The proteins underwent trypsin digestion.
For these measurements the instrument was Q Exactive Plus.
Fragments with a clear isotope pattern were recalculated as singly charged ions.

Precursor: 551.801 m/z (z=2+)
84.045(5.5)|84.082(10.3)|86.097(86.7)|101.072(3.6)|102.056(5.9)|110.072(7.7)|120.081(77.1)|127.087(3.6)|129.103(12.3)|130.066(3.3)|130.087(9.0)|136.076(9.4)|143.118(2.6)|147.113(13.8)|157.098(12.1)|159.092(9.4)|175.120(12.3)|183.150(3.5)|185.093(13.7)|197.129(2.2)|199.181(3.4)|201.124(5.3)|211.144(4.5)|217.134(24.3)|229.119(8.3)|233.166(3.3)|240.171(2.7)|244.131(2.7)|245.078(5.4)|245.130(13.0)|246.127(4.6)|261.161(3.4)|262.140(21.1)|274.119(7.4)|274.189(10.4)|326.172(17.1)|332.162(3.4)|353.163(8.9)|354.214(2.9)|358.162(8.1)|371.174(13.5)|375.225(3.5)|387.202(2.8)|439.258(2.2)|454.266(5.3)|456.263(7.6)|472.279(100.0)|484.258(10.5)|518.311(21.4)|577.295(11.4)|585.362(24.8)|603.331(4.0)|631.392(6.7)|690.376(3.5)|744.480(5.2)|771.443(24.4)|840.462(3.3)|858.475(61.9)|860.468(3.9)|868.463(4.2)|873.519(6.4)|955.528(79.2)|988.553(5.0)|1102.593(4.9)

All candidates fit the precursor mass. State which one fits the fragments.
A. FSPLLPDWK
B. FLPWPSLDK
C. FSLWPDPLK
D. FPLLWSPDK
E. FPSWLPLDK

E, namely FPSWLPLDK.

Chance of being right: 99%
Assignments:
84.082	immonium K-NH3
86.097	immonium L/I
120.081	immonium F
129.103	y1-H2O
130.087	y1-NH3
147.113	y1
157.098	int(PS-CO)
159.092	immonium W
183.150	int(LP-CO)
185.093	int(PS)
201.124	int(LD-CO)
211.144	int(LP)
217.134	a2
229.119	int(LD)
244.131	y2-H2O
245.130	b2
246.127	int(SW-CO)
262.140	y2
274.119	int(SW)
326.172	int(PLD)
332.162	b3
353.163	int(PSW-H2O)
371.174	int(PSW)
375.225	y3
387.202	int(SWL)
439.258	int(LPLD)
454.266	y4-H2O
472.279	y4
484.258	int(PSWL)
585.362	y5
771.443	y6
840.462	y7-H2O
858.475	y7
955.528	y8
1102.593	p